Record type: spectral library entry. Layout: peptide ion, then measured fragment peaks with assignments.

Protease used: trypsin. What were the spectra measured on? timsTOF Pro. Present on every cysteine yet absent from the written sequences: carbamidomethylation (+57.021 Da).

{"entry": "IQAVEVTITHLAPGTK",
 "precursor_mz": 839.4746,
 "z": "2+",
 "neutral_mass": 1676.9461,
 "mz": [233.096,242.151,242.160,300.158,305.185,313.188,360.219,367.210,384.256,397.204,400.194,401.208,402.238,402.256,412.246,412.269,414.230,423.236,425.253,428.210,443.267,453.254,469.294,473.269,474.272,483.348,497.277,510.255,524.265,527.280,536.426,541.331,542.304,547.306,552.314,564.349,566.332,585.345,613.310,637.365,640.365,643.347,643.387,663.362,683.879,684.383,696.354,723.414,737.531,745.937,774.925,783.467,788.414,795.456,804.810,816.514,822.960,824.464,964.549,1038.598,1266.696,1436.803,1676.899,1677.961],
 "intensity": [97,196,196,78,104,507,78,74,163,114,107,78,639,161,201,119,93,105,106,187,103,94,81,289,342,93,91,84,133,101,80,140,236,86,90,89,160,87,85,154,188,75,87,119,148,190,86,248,86,108,229,249,92,87,93,90,105,334,96,199,92,537,309,999],
 "ann": ["","b2+","","int. AVE","y3+","b3+","","","","","","","y4+","","","","","int. THLA","","","","","","y5+","","","","","b5-NH3+","","","","","","","","","","","","b6+","","","","","","","y7+","","","","","","","","","","y8+","","y10+","y12+","y14+","","prec+"]}
Estimated confidence: secure